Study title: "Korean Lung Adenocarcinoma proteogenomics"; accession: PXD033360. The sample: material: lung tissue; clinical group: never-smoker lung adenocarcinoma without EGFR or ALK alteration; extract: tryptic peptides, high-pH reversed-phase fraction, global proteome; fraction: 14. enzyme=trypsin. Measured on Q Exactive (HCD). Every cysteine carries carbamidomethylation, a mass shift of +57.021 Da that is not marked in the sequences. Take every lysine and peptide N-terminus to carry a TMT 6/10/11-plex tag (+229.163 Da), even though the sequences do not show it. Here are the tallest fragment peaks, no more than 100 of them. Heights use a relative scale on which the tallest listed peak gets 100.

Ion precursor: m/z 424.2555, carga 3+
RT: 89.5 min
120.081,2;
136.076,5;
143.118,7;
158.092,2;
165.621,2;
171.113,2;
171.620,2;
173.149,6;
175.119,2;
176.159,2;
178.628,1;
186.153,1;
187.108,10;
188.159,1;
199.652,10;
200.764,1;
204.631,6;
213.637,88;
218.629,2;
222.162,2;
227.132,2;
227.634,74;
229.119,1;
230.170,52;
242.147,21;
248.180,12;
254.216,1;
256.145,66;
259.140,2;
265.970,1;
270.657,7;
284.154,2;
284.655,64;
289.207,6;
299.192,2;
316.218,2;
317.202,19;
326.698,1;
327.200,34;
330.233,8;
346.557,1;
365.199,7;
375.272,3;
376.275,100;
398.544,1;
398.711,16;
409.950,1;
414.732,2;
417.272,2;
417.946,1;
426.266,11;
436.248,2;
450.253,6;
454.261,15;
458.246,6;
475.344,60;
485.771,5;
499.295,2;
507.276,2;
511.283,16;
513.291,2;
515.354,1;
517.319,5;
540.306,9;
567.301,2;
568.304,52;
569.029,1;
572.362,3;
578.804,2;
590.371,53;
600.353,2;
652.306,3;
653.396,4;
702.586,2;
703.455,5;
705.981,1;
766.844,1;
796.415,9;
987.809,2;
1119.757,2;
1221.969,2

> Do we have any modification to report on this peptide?
No, nothing to report.

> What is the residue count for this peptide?
8 residues in total.

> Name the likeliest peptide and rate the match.
SHGGIDVK (secure, 99%)

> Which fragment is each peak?
- 376.275: y1+
- 475.344: y2+
- 590.371: y3+
- 703.455: y4+
- 317.202: b1+
- 454.261: b2+
- 227.634: b2++
- 511.283: b3+
- 256.145: b3++
- 568.304: b4+
- 284.655: b4++
- 796.415: b6+
- 398.711: b6++
- 572.362: y3-H2O+
- 436.248: b2-H2O+
- 218.629: b2-H2O++
- 289.207: a1+
- 426.266: a2+
- 540.306: a4+
- 143.118: GI-CO internal
- 171.113: GI internal
- 229.119: ID internal
- 230.170: tag ion

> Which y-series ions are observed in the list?
y1, y2, y3 and y4.

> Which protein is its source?
Putative phospholipase B-like 2 (PLBD2, Q8NHP8), residues 527 to 534.

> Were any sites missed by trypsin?
No missed cleavages.

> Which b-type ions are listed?
b1, b2, b3, b4 and b6.